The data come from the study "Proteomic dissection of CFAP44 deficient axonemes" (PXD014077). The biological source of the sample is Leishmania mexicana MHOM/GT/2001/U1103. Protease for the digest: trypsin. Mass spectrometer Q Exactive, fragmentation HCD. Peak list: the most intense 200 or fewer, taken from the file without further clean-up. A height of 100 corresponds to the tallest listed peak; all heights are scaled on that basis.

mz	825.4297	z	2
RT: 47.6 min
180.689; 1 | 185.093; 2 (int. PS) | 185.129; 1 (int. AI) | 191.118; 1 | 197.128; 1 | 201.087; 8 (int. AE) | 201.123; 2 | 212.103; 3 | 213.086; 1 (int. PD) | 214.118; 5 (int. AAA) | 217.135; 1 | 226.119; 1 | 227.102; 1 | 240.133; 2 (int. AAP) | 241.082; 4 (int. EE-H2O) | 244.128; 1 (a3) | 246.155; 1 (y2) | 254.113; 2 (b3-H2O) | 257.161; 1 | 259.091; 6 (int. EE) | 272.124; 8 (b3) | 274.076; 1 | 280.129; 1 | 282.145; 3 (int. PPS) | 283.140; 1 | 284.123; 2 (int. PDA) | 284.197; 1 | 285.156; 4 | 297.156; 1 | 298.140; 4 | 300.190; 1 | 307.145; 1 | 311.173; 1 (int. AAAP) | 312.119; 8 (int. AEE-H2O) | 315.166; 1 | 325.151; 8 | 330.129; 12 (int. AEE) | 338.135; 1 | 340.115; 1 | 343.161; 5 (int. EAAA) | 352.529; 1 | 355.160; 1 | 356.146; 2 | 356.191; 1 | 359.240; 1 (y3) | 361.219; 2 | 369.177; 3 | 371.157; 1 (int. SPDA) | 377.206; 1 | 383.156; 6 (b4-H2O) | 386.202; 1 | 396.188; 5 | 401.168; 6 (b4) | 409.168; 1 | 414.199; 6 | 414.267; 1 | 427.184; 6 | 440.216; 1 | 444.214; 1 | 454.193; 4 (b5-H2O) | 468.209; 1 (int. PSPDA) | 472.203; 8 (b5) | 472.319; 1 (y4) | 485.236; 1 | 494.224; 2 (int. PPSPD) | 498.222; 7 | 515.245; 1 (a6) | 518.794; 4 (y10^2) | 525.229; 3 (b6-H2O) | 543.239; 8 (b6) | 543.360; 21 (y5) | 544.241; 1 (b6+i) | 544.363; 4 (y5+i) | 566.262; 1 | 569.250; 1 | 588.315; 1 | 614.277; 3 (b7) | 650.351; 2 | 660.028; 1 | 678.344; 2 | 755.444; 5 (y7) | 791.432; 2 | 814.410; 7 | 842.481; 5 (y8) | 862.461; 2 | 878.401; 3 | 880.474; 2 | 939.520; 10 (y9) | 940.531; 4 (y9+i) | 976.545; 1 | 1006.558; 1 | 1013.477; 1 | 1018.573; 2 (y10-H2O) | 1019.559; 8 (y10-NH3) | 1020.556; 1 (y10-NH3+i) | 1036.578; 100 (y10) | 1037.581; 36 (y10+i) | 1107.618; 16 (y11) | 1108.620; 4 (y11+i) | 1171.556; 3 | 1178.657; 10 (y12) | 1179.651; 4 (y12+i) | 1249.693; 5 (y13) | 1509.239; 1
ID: AAEEAAAPPSPDAILAR, probability 0.99
PTMs: none; Chemical formula: C71H116N20O25; Monoisotopic mass: 1648.8420 Da; Explained intensity: 77%; Backbone bonds with an ion: 12 of 16; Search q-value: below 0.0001; From protein: Uncharacterized protein (LMXM_13_1360, E9APG0); Order not fixed by the main ion series: A1-E3, P11-D12, A16-R17